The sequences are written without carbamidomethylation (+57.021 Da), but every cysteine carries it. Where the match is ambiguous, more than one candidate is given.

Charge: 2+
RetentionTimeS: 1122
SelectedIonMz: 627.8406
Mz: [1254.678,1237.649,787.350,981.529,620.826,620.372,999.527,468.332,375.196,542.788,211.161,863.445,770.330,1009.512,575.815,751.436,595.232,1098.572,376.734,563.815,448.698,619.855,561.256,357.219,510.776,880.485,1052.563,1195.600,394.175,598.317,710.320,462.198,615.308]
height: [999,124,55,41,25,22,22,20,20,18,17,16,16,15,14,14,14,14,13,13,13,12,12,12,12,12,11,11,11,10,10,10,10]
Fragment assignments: 375.20 = y3 +EAR; 561.26 = y5 +GE; 787.35 = y7 +PE; 394.18 = y7²⁺; 999.53 = y9 +VL; 1098.57 = y10 +V; 468.33 = b4; 751.44 = b7 +PEG; 880.49 = b8 +E; 1009.51 = b9 +E; 770.33 = y7-NH3; 863.45 = b8-NH3; 981.53 = a9; 1254.68 = parent
Hits:
1) RVVLPEGEEAR (90%)
Modified residues: none
Chemical formula: C53H91N17O18
Matched intensity: 77%
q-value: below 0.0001
Precursor neutral mass: 1253.667 Da

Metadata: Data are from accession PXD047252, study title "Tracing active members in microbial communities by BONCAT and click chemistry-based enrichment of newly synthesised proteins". The study covers Saccharomyces cerevisiae and Escherichia coli str. K-12 substr. W3110. Conditions of this sample: extract: newly synthesised protein eluate (amino acid-blocked streptavidin beads). Protease used: trypsin. Acquisition was done on Bruker Daltonics timsTOF series.